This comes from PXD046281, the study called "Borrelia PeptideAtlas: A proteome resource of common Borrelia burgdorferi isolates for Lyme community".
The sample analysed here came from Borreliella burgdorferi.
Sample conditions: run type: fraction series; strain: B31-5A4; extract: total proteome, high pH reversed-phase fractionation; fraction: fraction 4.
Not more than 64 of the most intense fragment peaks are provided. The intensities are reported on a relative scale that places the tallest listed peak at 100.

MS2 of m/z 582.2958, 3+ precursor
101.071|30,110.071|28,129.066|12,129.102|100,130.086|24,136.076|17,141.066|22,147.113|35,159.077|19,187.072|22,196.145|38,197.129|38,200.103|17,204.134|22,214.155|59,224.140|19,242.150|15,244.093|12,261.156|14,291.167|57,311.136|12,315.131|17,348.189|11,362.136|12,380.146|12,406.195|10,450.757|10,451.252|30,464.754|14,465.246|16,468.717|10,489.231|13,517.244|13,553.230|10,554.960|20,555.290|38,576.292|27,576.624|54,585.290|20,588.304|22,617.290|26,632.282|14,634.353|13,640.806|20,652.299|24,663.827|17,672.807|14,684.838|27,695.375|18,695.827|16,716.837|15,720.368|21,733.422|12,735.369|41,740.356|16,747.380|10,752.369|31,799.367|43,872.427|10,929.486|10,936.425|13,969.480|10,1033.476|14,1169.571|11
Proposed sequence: QILKDNPHFVM[Oxidation]DSGK (confident)
Monoisotopic mass: 1743.8614 Da
Precursor mass error: +2.4 ppm
Bonds covered: 11 of 14
Observed mass: 1743.866 Da
Identified fragments:
mz,ion
129.102,y1-H2O
214.155,a2
291.167,y3
576.624,precursor-NH3^3
799.367,y7
735.369,y7-CH4SO
147.113,y1
752.369,y13^2
101.071,a1
110.071,imm(H)
576.292,precursor-H2O^3
652.299,y6
130.086,y1-NH3
588.304,y6-CH4SO
204.134,y2
720.368,y13-CH4SO^2
224.140,b2-H2O
695.375,b6-NH3
663.827,y12-CH4SO^2
695.827,y12^2
465.246,b8-NH3^2
242.150,b2
464.754,b8-H2O^2
1033.476,y9
489.231,y5-CH4SO
517.244,y9^2
936.425,y8
362.136,int. VM[Oxidation]D
348.189,b6-NH3^2
553.230,y5
468.717,y8^2
872.427,y8-CH4SO
969.480,y9-CH4SO
406.195,y4
929.486,b8-NH3